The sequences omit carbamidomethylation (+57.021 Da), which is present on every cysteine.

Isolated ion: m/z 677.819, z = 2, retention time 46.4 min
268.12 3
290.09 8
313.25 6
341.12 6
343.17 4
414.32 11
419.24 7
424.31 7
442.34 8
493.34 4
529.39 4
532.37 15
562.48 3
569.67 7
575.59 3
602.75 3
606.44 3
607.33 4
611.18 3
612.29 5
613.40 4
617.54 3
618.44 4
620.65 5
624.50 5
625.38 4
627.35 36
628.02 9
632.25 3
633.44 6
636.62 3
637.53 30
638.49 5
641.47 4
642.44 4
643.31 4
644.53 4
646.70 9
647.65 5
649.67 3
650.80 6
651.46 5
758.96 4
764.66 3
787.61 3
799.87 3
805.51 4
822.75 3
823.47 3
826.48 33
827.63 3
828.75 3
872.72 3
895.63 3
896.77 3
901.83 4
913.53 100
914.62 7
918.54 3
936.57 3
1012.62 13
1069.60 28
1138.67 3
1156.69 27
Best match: TPSGVSYMLEDR - 99%
Mods: none
Elemental formula: C57H91N15O21S
Calculated mass: 1353.6235 Da
Neutral mass: 1353.623 Da
Fragment annotation:
* 343.17 = b4
* 414.32 = a5
* 419.24 = y3
* 424.31 = b5-H2O
* 442.34 = b5
* 529.39 = b6
* 532.37 = y4
* 627.35 = y11++
* 805.51 = b8-H2O
* 823.47 = b8
* 826.48 = y6
* 827.63 = y6 isotope
* 913.53 = y7
* 914.62 = y7 isotope
* 918.54 = b9-H2O
* 936.57 = b9
* 1012.62 = y8
* 1069.60 = y9
* 1138.67 = y10-H2O
* 1156.69 = y10

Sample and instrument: Enzymatic digestion was performed using trypsin. The fragment scans are low resolution (about ±0.5 m/z).